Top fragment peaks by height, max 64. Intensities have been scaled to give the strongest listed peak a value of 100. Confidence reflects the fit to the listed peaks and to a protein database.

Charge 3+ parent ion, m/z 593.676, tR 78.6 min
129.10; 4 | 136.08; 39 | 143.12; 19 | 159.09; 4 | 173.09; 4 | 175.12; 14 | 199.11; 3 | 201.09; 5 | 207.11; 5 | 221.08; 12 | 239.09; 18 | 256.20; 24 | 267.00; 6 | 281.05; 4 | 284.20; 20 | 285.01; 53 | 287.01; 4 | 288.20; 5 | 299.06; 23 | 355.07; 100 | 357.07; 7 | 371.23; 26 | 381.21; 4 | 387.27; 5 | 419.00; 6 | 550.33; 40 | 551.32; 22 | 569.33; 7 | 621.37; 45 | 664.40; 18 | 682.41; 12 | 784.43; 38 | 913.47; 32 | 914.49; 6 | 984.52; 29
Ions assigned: 136.08 = Y immonium, 143.12 = a1, 173.09 = int(AE-CO), 175.12 = y1, 199.11 = int(PT), 201.09 = int(AE), 256.20 = a2, 284.20 = b2, 288.20 = y2, 371.23 = b3, 387.27 = y3, 550.33 = y4, 551.32 = b5-H2O, 569.33 = b5, 621.37 = y5, 664.40 = b6-H2O, 682.41 = b6, 784.43 = y6, 913.47 = y7, 984.52 = y8
Interpretation: [+57.0215]-IISPTLLAEYAYVLR (fair, 75%)

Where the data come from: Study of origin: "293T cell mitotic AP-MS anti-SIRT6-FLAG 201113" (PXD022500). Biological source: Homo sapiens. Sample details: strain: HEK293T; material: cells; treatment: paclitaxel (mitotic arrest); time: mitosis; medium: DMEM with 10% fetal bovine serum; extract: anti-FLAG immunoprecipitation, in-gel digest. The protease used was trypsin. Instrument and fragmentation method: Q Exactive HF, HCD.